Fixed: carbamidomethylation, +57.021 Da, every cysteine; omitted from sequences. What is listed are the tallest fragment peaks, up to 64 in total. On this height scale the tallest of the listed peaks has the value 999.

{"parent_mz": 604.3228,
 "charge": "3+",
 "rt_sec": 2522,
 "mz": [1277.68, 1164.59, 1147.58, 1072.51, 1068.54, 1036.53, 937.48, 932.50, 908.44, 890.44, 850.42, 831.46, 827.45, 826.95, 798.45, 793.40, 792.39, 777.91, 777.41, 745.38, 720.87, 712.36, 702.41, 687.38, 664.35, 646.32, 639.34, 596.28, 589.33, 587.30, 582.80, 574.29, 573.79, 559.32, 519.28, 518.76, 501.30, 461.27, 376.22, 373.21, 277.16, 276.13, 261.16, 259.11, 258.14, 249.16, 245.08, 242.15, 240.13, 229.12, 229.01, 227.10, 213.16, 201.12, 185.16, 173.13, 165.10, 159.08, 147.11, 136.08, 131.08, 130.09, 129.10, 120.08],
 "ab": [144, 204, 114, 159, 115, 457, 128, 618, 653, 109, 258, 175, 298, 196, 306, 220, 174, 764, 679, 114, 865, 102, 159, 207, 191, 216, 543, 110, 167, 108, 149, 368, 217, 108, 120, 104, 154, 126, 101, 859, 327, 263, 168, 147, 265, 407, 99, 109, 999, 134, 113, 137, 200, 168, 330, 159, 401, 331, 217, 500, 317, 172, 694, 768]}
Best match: GTVLYLQKDEYKPEK
Conf.: 99%
Modified residues: none; Molecular formula: C83H131N19O26; Mass error: -2.6 ppm; Explained intensity: 70%; Backbone bonds with an ion: 12 of 14; From protein: PH and SEC7 domain-containing protein 3 (PSD3, Q9NYI0); Taxon: Homo sapiens
Ions assigned:
240.13,b3-H2O
720.87,y11^2+
373.21,y3
777.91,y12^2+ isotope
129.10,y1-H2O
777.41,y12^2+
908.44,y7
639.34,y10^2+
136.08,imm. Y
1036.53,y8
249.16,int. LY-CO
574.29,y9-NH3^2+
159.08,b2
185.16,int. VL-CO
277.16,int. LY
131.08,a2
827.45,y13^2+ isotope
258.14,b3
793.40,y6
147.11,y1
573.79,y9-H2O^2+
1164.59,y9
213.16,int. VL
826.95,y13^2+
130.09,y1-NH3
201.12,int. TV
173.13,int. TV-CO
501.30,y4
582.80,y9^2+
1277.68,y10
227.10,int. PE
1147.58,b10
890.44,y7-H2O
242.15,y4-H2O^2+
518.76,y8^2+
712.36,y11-NH3^2+
376.22,int. VLY
245.08,int. DE

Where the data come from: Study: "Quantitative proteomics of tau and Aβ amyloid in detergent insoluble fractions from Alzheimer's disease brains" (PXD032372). Sample from Homo sapiens. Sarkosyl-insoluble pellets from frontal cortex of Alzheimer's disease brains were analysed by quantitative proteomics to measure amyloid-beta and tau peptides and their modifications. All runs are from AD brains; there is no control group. Experimental condition: material: frontal cortex; clinical group: Alzheimer's disease. The enzyme used for digestion was trypsin. Setup: Orbitrap Eclipse, HCD.